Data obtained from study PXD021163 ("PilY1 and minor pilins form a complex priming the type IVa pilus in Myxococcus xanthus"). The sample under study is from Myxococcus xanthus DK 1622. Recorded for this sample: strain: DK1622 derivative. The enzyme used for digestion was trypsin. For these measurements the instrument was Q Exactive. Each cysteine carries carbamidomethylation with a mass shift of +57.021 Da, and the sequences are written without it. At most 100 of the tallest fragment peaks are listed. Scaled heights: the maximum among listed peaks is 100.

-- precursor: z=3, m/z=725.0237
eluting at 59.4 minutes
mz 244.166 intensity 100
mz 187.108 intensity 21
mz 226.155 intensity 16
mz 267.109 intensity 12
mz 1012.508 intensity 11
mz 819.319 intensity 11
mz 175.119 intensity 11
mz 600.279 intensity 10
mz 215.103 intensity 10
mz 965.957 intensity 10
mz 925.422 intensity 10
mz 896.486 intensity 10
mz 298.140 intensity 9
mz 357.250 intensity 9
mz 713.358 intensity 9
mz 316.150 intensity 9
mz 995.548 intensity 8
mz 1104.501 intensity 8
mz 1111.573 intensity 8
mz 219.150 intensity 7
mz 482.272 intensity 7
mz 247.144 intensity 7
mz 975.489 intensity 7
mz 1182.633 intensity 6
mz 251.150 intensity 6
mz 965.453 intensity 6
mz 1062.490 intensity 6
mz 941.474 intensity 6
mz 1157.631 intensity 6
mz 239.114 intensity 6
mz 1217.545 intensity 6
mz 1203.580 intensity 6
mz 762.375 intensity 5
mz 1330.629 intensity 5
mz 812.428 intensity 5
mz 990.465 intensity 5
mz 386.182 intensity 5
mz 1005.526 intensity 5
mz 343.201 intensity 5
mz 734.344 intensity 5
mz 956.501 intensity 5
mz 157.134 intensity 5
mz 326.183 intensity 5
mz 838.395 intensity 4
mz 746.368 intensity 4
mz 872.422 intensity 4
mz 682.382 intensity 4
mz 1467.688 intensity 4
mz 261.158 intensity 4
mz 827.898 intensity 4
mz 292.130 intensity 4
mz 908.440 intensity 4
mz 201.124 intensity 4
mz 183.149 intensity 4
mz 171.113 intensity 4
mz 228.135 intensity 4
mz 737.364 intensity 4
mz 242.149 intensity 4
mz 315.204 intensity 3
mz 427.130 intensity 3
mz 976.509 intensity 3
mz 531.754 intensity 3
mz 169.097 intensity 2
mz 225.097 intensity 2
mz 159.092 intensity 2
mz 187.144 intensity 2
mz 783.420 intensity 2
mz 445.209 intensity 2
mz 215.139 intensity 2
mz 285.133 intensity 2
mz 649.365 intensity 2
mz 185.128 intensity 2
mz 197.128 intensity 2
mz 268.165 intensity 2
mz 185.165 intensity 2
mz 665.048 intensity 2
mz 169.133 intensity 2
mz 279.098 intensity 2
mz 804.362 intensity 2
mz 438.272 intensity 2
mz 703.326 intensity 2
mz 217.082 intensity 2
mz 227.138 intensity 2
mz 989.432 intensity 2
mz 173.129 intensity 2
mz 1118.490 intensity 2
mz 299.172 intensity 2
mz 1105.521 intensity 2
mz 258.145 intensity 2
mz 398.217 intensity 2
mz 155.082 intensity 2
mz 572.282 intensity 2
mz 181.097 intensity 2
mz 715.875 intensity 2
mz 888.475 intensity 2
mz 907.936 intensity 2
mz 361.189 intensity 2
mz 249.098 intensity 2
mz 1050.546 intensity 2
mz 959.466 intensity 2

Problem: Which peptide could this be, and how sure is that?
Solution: DVTFHLVEAVHSSSYAADPK 99%

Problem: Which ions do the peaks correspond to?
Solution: 171.113 internal AV, 173.129 internal VT-CO, 187.108 a2, 201.124 internal VT, 215.103 b2, 225.097 internal HS, 226.155 y2-H2O, 227.138 y2-NH3, 244.166 y2, 251.150 internal HL, 285.133 internal FH, 298.140 b3-H2O, 316.150 b3, 386.182 internal TFH, 398.217 internal FHL, 445.209 b4-H2O, 572.282 y11-H2O 2+, 600.279 b5, 713.358 b6, 734.344 y7-NH3, 746.368 b14-H2O 2+, 812.428 b7, 827.898 b15-H2O 2+, 838.395 y8, 872.422 b16 2+, 907.936 b17 2+, 908.440 b17 2+ isotope, 925.422 y9, 941.474 b8, 965.453 b18 2+, 965.957 b18 2+ isotope, 1012.508 b9, 1062.490 y10, 1111.573 b10

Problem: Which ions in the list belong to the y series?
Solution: y2, y8, y9 and y10.

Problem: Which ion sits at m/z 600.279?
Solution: m/z 600.279 is identified as b5, representing the first 5 residues (DVTFH), charge 1+.